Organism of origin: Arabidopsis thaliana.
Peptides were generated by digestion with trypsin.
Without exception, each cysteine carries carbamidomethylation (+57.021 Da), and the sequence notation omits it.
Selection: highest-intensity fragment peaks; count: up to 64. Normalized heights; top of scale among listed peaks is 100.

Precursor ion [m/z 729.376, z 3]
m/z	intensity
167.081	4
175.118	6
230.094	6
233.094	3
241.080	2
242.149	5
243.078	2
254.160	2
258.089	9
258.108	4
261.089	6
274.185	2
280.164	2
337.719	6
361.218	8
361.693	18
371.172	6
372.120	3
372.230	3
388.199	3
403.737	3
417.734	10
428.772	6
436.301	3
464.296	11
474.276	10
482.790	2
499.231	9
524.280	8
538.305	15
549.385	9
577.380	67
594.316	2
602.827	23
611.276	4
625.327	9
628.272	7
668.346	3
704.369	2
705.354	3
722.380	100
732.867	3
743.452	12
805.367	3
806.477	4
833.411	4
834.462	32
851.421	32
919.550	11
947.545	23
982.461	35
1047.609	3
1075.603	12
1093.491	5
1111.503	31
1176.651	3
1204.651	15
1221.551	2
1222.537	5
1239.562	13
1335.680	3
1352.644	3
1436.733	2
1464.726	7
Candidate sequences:
1. RPPILPCLQEMEPTYSVR (confidence 99%)
Chemical formula: C96H156N26O28S2; Explained intensity: 93%; Bond coverage: 15 of 17; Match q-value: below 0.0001; Measured neutral mass: 2185.106 Da
Peak labels: 175.12 y1; 230.09 int. PC-CO; 233.09 int. EM-CO; 242.15 int. LQ; 243.08 int. EM-H2O; 254.16 b2; 258.09 int. PC; 258.11 int. QE; 261.09 int. EM; 274.19 y2; 337.72 b6²⁺; 361.22 y3; 361.69 y6²⁺; 371.17 int. LPC; 417.73 b7²⁺; 436.30 a4; 464.30 b4; 474.28 b8²⁺; 499.23 int. PCLQ; 524.28 y4; 538.31 b9²⁺; 549.39 a5; 577.38 b5; 594.32 b10-NH3²⁺; 602.83 b10²⁺; 611.28 y10-H2O²⁺; 625.33 y5; 628.27 int. PCLQE; 668.35 b11²⁺; 704.37 y6-H2O; 705.35 y6-NH3; 722.38 y6; 732.87 b12²⁺; 805.37 y13²⁺; 833.41 y7-H2O; 834.46 b7; 851.42 y7; 919.55 a8; 947.55 b8; 982.46 y8; 1047.61 a9; 1075.60 b9; 1093.49 y9-H2O; 1111.50 y9; 1176.65 a10; 1204.65 b10; 1221.55 y10-H2O; 1222.54 y10-NH3; 1239.56 y10; 1335.68 b11; 1352.64 y11; 1436.73 a12; 1464.73 b12